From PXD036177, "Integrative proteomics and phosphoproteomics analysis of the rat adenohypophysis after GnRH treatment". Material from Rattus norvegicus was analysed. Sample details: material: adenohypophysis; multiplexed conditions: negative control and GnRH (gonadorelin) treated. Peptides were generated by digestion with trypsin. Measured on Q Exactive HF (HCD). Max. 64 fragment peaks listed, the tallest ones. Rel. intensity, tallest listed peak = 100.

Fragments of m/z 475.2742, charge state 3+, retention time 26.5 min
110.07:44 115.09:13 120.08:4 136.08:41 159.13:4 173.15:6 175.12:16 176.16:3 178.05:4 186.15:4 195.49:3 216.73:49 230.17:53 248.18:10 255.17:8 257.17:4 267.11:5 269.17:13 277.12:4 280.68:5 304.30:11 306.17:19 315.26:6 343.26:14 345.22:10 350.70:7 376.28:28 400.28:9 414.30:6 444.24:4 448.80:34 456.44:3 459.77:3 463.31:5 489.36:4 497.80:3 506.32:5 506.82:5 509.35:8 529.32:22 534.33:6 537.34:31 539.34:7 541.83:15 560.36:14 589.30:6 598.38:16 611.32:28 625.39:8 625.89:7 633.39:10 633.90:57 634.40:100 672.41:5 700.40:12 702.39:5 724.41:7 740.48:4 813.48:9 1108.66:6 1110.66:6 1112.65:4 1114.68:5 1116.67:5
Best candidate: (tmt)-LGHYLHEVAR - 99%
Mods: a TMT 6/10/11-plex tag on the N-terminus | Theoretical neutral mass: 1422.7935 Da | Mass error: +5.1 ppm | Explained intensity: 38% | Cleavages seen: 7 of 9 | Protein: Albumin (Alb, P02770) | Position in protein: 159-168 | Residues whose order the peaks leave open: H6-E7, V8-A9
Matched peaks: imm. H (110.07); imm. Y (136.08); y1 (175.12); intact tag (230.17); b3++ (269.17); y5++ (306.17); a1 (315.26); b1 (343.26); y3 (345.22); b4++ (350.70); b2 (400.28); y7++ (444.24); a3 (509.35); b3 (537.34); y5 (611.32); b4 (700.40); y6 (724.41); b5 (813.48)